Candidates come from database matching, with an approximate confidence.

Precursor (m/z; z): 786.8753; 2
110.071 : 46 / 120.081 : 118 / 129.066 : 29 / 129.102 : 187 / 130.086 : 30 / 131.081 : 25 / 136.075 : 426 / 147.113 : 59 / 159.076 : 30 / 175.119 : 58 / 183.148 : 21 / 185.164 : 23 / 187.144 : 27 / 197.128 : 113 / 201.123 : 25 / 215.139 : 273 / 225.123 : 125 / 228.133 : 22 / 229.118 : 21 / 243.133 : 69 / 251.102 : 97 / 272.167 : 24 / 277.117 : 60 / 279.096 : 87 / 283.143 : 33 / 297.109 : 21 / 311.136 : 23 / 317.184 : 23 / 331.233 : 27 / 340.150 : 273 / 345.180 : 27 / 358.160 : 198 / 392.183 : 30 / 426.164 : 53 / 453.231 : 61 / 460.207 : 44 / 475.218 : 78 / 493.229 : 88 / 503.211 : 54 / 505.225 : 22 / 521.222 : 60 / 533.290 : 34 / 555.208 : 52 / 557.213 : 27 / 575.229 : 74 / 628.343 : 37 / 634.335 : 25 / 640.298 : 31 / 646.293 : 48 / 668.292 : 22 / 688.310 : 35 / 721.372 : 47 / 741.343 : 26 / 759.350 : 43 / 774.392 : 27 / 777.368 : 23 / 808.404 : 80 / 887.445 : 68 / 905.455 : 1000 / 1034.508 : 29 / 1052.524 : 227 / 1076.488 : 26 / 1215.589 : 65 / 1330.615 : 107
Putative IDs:
#1 EIDYFPSSTSDLAK, confident
Mods: none; Calculated mass: 1571.7355 Da; Precursor error: +0.3 ppm; Intensity explained: 80%; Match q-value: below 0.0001; Taxon: Nasonia vitripennis; Observed mass: 1571.736 Da
Peak identities:
* 147.113 = y1
* 331.233 = y3
* 533.290 = y5
* 634.335 = y6
* 721.372 = y7
* 808.404 = y8
* 905.455 = y9
* 453.231 = y9^2+
* 1052.524 = y10
* 1215.589 = y11
* 1330.615 = y12
* 243.133 = b2
* 358.160 = b3
* 521.222 = b4
* 668.292 = b5
* 129.102 = y1-18
* 130.086 = y1-17
* 201.123 = y2-17
* 887.445 = y9-18
* 1034.508 = y10-18
* 225.123 = b2-18
* 340.150 = b3-18
* 503.211 = b4-18
* 215.139 = a2
* 493.229 = a4
* 640.298 = a5
* 229.118 = internal ID
* 251.102 = internal DY-28
* 279.096 = internal DY
* 283.143 = internal YF-28
* 311.136 = internal YF
* 392.183 = internal IDY
* 426.164 = internal DYF
* 575.229 = internal PSSTSD
* 120.081 = immonium F
* 136.075 = immonium Y

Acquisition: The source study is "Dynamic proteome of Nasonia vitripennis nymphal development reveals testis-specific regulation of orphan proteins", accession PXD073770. Species sampled: Nasonia vitripennis. The peptides result from digestion with trypsin. Spectrometer: Q Exactive HF.